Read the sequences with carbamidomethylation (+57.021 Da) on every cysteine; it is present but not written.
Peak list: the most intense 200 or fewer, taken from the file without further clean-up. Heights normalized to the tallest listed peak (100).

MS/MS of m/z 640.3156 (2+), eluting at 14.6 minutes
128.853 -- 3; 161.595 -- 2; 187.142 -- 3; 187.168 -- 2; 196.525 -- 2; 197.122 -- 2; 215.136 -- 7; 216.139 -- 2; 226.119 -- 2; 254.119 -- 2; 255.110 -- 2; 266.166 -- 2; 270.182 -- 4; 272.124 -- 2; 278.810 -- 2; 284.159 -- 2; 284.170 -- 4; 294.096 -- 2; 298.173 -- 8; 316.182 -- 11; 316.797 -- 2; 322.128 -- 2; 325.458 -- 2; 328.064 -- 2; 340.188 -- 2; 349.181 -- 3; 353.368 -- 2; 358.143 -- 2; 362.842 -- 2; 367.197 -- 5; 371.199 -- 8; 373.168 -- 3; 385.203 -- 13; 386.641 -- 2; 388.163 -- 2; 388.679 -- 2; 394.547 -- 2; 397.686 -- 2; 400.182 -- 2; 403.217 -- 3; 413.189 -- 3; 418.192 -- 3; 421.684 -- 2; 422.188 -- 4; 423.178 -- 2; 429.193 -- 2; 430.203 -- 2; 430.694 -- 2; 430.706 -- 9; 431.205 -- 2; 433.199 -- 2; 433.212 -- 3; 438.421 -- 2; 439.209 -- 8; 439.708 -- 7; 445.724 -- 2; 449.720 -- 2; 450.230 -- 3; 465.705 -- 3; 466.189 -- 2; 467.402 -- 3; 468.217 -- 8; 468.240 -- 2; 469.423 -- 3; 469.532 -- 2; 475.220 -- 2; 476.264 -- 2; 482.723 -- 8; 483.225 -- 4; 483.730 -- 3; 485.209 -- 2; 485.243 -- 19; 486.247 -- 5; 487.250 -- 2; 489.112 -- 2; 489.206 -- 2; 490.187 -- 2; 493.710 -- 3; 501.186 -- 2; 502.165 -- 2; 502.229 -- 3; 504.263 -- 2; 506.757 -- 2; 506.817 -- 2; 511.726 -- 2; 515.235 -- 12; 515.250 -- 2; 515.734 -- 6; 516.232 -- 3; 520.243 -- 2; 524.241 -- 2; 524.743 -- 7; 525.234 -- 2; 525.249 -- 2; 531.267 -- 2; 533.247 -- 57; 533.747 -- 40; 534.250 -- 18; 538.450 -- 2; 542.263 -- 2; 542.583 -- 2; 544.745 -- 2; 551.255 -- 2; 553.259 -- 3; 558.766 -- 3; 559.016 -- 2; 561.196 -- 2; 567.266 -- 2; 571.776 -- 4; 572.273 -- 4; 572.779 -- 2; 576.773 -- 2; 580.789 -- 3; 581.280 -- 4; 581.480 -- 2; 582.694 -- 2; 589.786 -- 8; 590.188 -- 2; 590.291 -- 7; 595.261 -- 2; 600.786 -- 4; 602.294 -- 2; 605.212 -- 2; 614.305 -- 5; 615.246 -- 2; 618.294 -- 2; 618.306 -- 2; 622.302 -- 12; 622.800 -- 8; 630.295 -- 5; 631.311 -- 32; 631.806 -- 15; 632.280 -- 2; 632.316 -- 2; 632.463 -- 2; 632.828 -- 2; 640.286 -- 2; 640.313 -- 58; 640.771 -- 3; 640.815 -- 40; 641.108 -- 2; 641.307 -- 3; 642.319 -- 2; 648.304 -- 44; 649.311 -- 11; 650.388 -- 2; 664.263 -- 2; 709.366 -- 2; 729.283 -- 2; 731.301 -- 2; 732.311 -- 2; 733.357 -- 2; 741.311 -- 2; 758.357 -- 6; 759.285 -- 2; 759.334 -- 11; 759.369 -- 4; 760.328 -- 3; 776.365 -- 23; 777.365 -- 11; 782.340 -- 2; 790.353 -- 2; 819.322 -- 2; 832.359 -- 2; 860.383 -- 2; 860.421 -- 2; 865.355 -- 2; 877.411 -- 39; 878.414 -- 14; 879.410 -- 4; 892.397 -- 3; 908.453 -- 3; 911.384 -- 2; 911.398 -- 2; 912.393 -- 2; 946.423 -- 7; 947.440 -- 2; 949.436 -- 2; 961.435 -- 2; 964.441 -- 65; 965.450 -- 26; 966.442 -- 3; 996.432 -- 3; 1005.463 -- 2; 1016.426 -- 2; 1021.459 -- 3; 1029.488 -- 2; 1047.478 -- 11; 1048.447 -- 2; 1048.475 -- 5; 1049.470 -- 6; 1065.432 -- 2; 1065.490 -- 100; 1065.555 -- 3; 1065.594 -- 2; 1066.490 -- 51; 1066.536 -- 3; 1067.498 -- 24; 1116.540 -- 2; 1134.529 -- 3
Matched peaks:
ion	m/z
y2	284.170
y3	371.199
y4	485.243
y5	648.304
y6	776.365
y7	877.411
y7++	439.209
y8	964.441
y8++	482.723
y9	1065.490
y9++	533.247
y10++	589.786
b2	215.136
b3	316.182
b4	403.217
b5	504.263
b10++	567.266
y4-NH3	468.217
y5-H2O	630.295
y6-H2O	758.357
y6-NH3	759.334
y7-NH3	860.383
y7-H2O++	430.203
y7-NH3++	430.694
y8-H2O	946.423
y9-H2O	1047.478
y9-H2O++	524.241
y10-H2O++	580.789
y10-NH3++	581.280
b3-H2O	298.173
b4-H2O	385.203
b6-H2O	614.305
b8-NH3	892.397
a2	187.142
parent-H2O++	631.311
parent++	640.313
int. TSTQ	418.192
b2 iso1	216.139
y7++ iso1	439.708
y8++ iso1	483.225
y8++ iso2	483.730
y4 iso1	486.247
y4 iso2	487.250
y9++ iso1	533.747
y9++ iso2	534.250
y10++ iso1	590.291
parent++ iso1	640.815
y5 iso1	649.311
y6 iso1	777.365
y7 iso1	878.414
y7 iso2	879.410
y8 iso1	965.450
y9-H2O iso1	1048.475
y9-H2O iso2	1049.470
y9 iso1	1066.490
y9 iso2	1067.498
Leading candidate: TLTSTQYNSHK
Match probability: 99%
Elemental formula: C54H86N16O20; Calculated mass: 1278.6204 Da; Matched intensity: 70%; Peptide ends: one end was not made by the enzyme; Order taken from the database: none

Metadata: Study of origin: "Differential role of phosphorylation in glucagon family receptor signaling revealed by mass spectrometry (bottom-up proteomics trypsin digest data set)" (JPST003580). Biological source: Homo sapiens. Experimental condition: strain: FreeStyle 293-F; material: cells; treatment: GIP (1-42); dose: 1 µM; time: 10 min. Proteins were proteolysed with trypsin.